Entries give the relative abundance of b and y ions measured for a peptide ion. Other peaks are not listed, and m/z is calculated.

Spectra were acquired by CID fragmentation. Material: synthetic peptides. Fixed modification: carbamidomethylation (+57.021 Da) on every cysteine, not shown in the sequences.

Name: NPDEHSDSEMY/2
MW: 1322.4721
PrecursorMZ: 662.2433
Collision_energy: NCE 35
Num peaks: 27
182.081 1 y1
212.103 1 b2
297.119 1 b5 2+
313.122 15 y2
327.130 1 b3
398.149 1 b7 2+
441.665 1 b8 2+
442.164 1 y3
456.173 1 b4
499.182 1 y8 2+
506.186 27 b9 2+
529.196 2 y4
556.695 4 y9 2+
571.706 100 b10 2+
593.231 3 b5
605.222 15 y10 2+
644.223 7 y5
680.263 2 b6
731.255 1 y6
795.290 5 b7
868.314 2 y7
882.322 4 b8
997.357 2 y8
1011.365 45 b9
1112.384 2 y9
1142.406 29 b10
1209.436 1 y10

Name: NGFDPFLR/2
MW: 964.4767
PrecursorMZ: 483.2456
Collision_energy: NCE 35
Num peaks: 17
172.072 7 b2
175.119 8 y1
266.666 7 y4 2+
288.203 3 y2
319.140 60 b3
324.179 2 y5 2+
397.713 3 y6 2+
426.224 7 y7 2+
434.167 37 b4
435.271 9 y3
531.220 1 b5
532.324 75 y4
647.351 100 y5
678.288 1 b6
791.372 5 b7
794.420 28 y6
851.441 4 y7

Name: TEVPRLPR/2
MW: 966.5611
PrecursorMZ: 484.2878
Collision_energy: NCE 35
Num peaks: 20
175.119 3 y1
231.098 18 b2
271.182 1 y4 2+
272.172 3 y2
292.164 1 b5 2+
319.708 10 y5 2+
330.166 2 b3
348.706 1 b6 2+
369.243 100 y6 2+
385.256 4 y3
397.232 1 b7 2+
427.219 1 b4
433.764 2 y7 2+
541.357 1 y4
583.320 5 b5
638.410 6 y5
696.404 2 b6
737.478 1 y6
793.457 2 b7
866.521 1 y7

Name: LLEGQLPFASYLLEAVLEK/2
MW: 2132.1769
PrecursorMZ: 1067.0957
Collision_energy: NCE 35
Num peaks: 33
356.218 1 b3
389.239 5 y3
413.239 3 b4
488.308 3 y4
539.313 1 y9 2+
541.298 9 b5
559.345 6 y5
654.382 16 b6
688.388 4 y6
740.408 4 y13 2+
751.435 1 b7
801.472 9 y7
889.490 5 y16 2+
898.503 9 b8
914.556 6 y8
954.012 5 y17 2+
969.540 6 b9
1010.554 5 y18 2+
1056.572 2 b10
1077.619 3 y9
1164.651 15 y10
1219.636 5 b11
1235.688 7 y11
1332.720 1 b12
1382.757 3 y12
1445.804 1 b13
1479.809 100 y13
1574.846 3 b14
1592.893 13 y14
1645.884 1 b15
1744.952 2 b16
1777.974 2 y16
1987.079 1 b18

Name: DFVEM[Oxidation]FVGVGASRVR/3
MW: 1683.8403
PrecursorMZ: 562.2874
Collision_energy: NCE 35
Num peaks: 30
175.119 2 y1
259.164 1 y4 2+
263.103 26 b2
274.187 1 y2
294.682 1 y5 2+
323.193 3 y6 2+
362.171 9 b3
372.727 4 y7 2+
401.238 9 y8 2+
430.288 6 y3
450.772 6 y9 2+
491.214 3 b4
517.320 1 y4
524.307 16 y10 2+
588.358 1 y5
597.824 20 y11 2+
638.249 2 b5
645.379 1 y6
662.346 94 y12 2+
706.337 1 b13 2+
711.880 100 y13 2+
755.872 1 b14 2+
785.317 2 b6
785.414 2 y14 2+
801.469 1 y8
884.386 1 b7
900.537 1 y9
941.407 1 b8
1040.476 1 b9
1097.497 1 b10

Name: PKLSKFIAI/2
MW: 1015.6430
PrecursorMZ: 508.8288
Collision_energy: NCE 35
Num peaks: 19
203.139 9 y2
226.155 23 b2
296.197 2 y5 2+
316.223 2 y3
339.239 13 b3
396.255 2 y7 2+
407.763 19 b7 2+
426.271 7 b4
443.281 100 b8 2+
460.302 19 y8 2+
463.292 4 y4
554.366 5 b5
591.386 4 y5
678.419 17 y6
701.434 4 b6
791.503 66 y7
814.519 24 b7
885.556 11 b8
919.598 2 y8

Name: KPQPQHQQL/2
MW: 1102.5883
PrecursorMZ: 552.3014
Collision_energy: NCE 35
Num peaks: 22
226.137 14 b4 2+
226.155 14 b2
260.160 5 y2
290.166 1 b5 2+
354.214 14 b3
358.696 2 b6 2+
375.698 1 y6 2+
388.219 5 y3
422.725 24 b7 2+
439.728 1 y7 2+
451.266 1 b4
486.754 100 b8 2+
488.254 18 y8 2+
525.278 9 y4
579.325 6 b5
653.337 1 y5
716.384 30 b6
750.389 25 y6
844.442 28 b7
878.448 4 y7
972.501 1 b8
975.501 5 y8

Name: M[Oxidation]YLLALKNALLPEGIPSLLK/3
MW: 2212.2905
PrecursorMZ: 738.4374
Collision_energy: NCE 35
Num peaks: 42
260.197 1 y2
279.186 1 y5 2+
311.106 1 b2
364.239 1 y7 2+
373.281 1 y3
424.190 4 b3
425.249 1 b7 2+
460.313 1 y4
477.287 85 y9 2+
482.270 1 b8 2+
517.789 4 b9 2+
533.829 15 y10 2+
537.274 3 b4
557.366 15 y5
574.331 27 b10 2+
590.371 1 y11 2+
608.311 7 b5
630.873 63 b11 2+
670.450 4 y6
679.399 3 b12 2+
682.911 1 y13 2+
721.395 17 b6
727.471 13 y7
746.958 1 y14 2+
772.431 3 b14 2+
803.501 2 y15 2+
828.973 7 b15 2+
839.019 4 y16 2+
849.490 1 b7
856.514 5 y8
877.500 1 b16 2+
895.561 4 y17 2+
921.016 1 b17 2+
953.567 100 y9
963.533 1 b8
1033.635 1 y19 2+
1034.570 6 b9
1066.651 5 y10
1147.654 12 b10
1179.735 1 y11
1250.772 1 y12
1260.738 36 b11

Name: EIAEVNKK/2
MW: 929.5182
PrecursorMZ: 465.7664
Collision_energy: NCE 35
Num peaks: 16
147.113 6 y1
243.134 19 b2
275.208 5 y2
309.184 8 y5 2+
314.171 6 b3
344.703 22 y6 2+
389.251 17 y3
401.245 33 y7 2+
443.214 27 b4
488.319 32 y4
542.282 6 b5
617.362 19 y5
656.325 3 b6
688.399 100 y6
784.420 16 b7
801.483 4 y7

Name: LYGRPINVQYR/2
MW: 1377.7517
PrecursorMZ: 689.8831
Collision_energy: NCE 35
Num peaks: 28
277.155 4 b2
294.169 1 b5 2+
334.176 2 b3
338.182 2 y2
340.180 1 y5 2+
407.732 1 b7 2+
445.248 4 y7 2+
457.266 3 b8 2+
466.241 4 y3
490.277 26 b4
521.296 2 b9 2+
523.299 2 y8 2+
551.809 7 y9 2+
565.309 4 y4
587.330 1 b5
602.827 2 b10 2+
633.341 5 y10 2+
679.352 6 y5
700.414 3 b6
792.436 3 y6
814.457 6 b7
889.489 100 y7
913.525 9 b8
1041.584 17 b9
1045.590 1 y8
1102.612 1 y9
1204.647 12 b10
1265.675 1 y10